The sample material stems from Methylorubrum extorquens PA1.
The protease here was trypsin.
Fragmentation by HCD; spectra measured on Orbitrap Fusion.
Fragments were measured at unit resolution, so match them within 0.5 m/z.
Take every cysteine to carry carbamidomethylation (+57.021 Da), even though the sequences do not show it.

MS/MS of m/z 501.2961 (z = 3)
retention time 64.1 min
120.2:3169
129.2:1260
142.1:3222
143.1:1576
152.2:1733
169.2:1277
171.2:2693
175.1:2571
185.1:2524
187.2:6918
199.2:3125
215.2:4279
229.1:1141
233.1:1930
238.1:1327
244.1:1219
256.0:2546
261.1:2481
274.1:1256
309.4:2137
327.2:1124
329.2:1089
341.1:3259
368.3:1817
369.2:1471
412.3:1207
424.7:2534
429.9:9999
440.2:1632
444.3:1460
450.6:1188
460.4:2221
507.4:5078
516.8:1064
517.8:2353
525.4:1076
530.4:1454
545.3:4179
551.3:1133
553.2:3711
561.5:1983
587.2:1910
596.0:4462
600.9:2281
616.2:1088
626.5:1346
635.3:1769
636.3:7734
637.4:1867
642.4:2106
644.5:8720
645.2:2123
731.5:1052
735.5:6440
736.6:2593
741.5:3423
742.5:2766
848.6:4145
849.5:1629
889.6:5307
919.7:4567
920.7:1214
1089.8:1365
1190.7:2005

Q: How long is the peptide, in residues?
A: Peptide length = 14 residues.

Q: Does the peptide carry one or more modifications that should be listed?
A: No reportable modification.

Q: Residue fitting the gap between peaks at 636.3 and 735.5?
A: That is a gap of 99.2, so it matches valine (V) (residue mass 99.1).

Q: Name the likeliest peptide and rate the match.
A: LTPTGLALVEGFKR [0.99]

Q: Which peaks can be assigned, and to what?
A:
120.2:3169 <F immonium>
129.2:1260 <none>
142.1:3222 <none>
143.1:1576 <none>
152.2:1733 <y2++>
169.2:1277 <none>
171.2:2693 <none>
175.1:2571 <y1>
185.1:2524 <none>
187.2:6918 <a2>
199.2:3125 <none>
215.2:4279 <b2>
229.1:1141 <none>
233.1:1930 <none>
238.1:1327 <none>
244.1:1219 <none>
256.0:2546 <none>
261.1:2481 <none>
274.1:1256 <none>
309.4:2137 <none>
327.2:1124 <none>
329.2:1089 <none>
341.1:3259 <none>
368.3:1817 <y6++>
369.2:1471 <none>
412.3:1207 <none>
424.7:2534 <y7++ or b9-H2O++>
429.9:9999 <none>
440.2:1632 <none>
444.3:1460 <none>
450.6:1188 <none>
460.4:2221 <y8++>
507.4:5078 <y4>
516.8:1064 <y9++>
517.8:2353 <b11-H2O++>
525.4:1076 <none>
530.4:1454 <none>
545.3:4179 <y10++>
551.3:1133 <none>
553.2:3711 <none>
561.5:1983 <none>
587.2:1910 <none>
596.0:4462 <y11++>
600.9:2281 <none>
616.2:1088 <none>
626.5:1346 <none>
635.3:1769 <none>
636.3:7734 <y5>
637.4:1867 <y5 M+1>
642.4:2106 <none>
644.5:8720 <y12++>
645.2:2123 <none>
731.5:1052 <none>
735.5:6440 <y6>
736.6:2593 <y6 M+1>
741.5:3423 <none>
742.5:2766 <none>
848.6:4145 <y7>
849.5:1629 <y7 M+1>
889.6:5307 <none>
919.7:4567 <y8>
920.7:1214 <y8 M+1>
1089.8:1365 <y10>
1190.7:2005 <y11>

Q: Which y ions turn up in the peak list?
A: y1, y2, y4, y5, y6, y7, y8, y9, y10, y11 and y12.

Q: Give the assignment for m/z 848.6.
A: The peak at m/z 848.6 is y7: the last 7 residues (LVEGFKR), charge 1+.

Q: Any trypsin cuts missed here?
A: The sequence shows 1: after K13.